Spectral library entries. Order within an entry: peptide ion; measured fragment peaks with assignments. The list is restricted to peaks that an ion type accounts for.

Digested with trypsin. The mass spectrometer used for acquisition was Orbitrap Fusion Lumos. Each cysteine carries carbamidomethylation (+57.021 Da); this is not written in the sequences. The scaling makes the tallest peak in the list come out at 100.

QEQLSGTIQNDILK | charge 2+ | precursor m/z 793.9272
pic 147.112 / 41 <y1>
pic 173.129 / 9 <int. LS-CO>
pic 183.112 / 11 <int. LS-H2O>
pic 197.128 / 16 <int. TI-H2O>
pic 201.123 / 18 <int. LS>
pic 214.155 / 9 <int. QL-CO>
pic 215.139 / 10 <int. TI>
pic 229.118 / 10 <int. DI>
pic 230.114 / 29 <a2>
pic 240.098 / 33 <b2-H2O>
pic 241.082 / 42 <b2-NH3>
pic 242.150 / 11 <int. QL>
pic 258.108 / 48 <b2>
pic 260.197 / 27 <y2>
pic 343.161 / 17 <int. NDI>
pic 358.136 / 16 <int. QND>
pic 368.157 / 31 <b3-H2O>
pic 369.141 / 100 <b3-NH3>
pic 373.280 / 15 <y3>
pic 386.168 / 41 <b3>
pic 471.220 / 15 <int. IQND>
pic 481.239 / 13 <b4-H2O>
pic 488.309 / 8 <y4>
pic 569.260 / 11 <b5-NH3>
pic 602.351 / 22 <y5>
pic 713.384 / 13 <y6-NH3>
pic 726.346 / 12 <b7-H2O>
pic 730.404 / 29 <y6>
pic 784.915 / 24 <precursor-H2O++>
pic 839.429 / 9 <b8-H2O>
pic 843.491 / 16 <y7>
pic 1001.563 / 42 <y9>
pic 1088.594 / 80 <y10>
pic 1196.556 / 21 <b11-H2O>
pic 1201.677 / 26 <y11>
Probability: 0.99